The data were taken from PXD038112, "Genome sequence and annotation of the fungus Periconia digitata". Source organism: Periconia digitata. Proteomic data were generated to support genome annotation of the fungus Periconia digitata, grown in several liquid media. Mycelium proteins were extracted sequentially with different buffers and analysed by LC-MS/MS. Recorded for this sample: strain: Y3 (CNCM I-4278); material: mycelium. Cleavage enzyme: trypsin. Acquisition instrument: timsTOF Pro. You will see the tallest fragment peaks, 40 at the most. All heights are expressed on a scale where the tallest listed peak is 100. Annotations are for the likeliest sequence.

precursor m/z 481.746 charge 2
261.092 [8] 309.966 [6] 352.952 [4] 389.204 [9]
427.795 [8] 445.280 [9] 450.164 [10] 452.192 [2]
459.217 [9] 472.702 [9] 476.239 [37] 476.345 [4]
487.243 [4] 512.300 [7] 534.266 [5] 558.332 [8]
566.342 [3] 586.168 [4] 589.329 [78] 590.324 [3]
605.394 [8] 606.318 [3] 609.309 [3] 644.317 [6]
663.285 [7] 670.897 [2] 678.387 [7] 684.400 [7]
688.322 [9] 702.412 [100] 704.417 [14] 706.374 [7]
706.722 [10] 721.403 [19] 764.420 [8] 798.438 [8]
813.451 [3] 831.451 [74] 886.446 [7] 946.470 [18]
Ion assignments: 476.239 (y5+), 589.329 (y6+ +L), 702.412 (y7+ +L), 831.451 (y8+ +E), 261.092 (b2+ +ME), 688.322 (b7+), 459.217 (y5-NH3+), 684.400 (y7-H2O+), 813.451 (y8-H2O+)
Call: MELLSGGQK (0.99)
Chemical formula: C40H71N11O14S | Intensity explained: 59% | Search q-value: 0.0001 | Source protein: ABC transporter domain-containing protein (PDIGIT_LOCUS577, A0A9W4U217) | Protein positions: 649-657 | Measured neutral mass: 961.477 Da | Order taken from the database: S5-G7, Q8-K9